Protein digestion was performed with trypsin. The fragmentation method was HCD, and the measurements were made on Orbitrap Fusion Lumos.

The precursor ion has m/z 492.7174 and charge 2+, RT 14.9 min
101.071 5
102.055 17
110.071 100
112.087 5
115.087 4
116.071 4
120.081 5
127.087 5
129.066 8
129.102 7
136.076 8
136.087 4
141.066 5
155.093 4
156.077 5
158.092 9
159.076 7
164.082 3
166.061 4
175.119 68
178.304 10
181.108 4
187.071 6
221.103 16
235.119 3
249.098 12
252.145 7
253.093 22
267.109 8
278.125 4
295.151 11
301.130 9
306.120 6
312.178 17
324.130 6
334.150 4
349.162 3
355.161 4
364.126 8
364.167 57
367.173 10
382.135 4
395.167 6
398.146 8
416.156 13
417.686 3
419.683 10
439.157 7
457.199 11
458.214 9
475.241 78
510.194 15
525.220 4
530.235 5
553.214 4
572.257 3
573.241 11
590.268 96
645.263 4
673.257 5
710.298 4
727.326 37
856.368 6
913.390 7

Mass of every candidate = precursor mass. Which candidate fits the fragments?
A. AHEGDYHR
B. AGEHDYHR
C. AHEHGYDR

B
Matches among the b and y ions: 9 for A, 13 for B and 3 for C.

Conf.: high
Fragment ions: a2 101.071, E immonium 102.055, H immonium 110.071, R-NH3 immonium 112.087, b2 129.066, Y immonium 136.076, y1-NH3 158.092, int GE-CO 159.076, y1 175.119, int GE 187.071, int EH-H2O 249.098, int HD 253.093, int EH 267.109, y2-NH3 295.151, int YH 301.130, int GEH-H2O 306.120, y2 312.178, int GEH 324.130, y5-H2O++ 355.161, int EHD-H2O 364.126, y5++ 364.167, a4 367.173, int EHD 382.135, b4 395.167, int HDY 416.156, y6-H2O++ 419.683, int GEHD 439.157, y7++ 457.199, y3-NH3 458.214, y3 475.241, b5 510.194, int HDYH 553.214, y4-H2O 572.257, y4-NH3 573.241, y4 590.268, a6 645.263, b6 673.257, y5-NH3 710.298, y5 727.326, y6 856.368, y7 913.390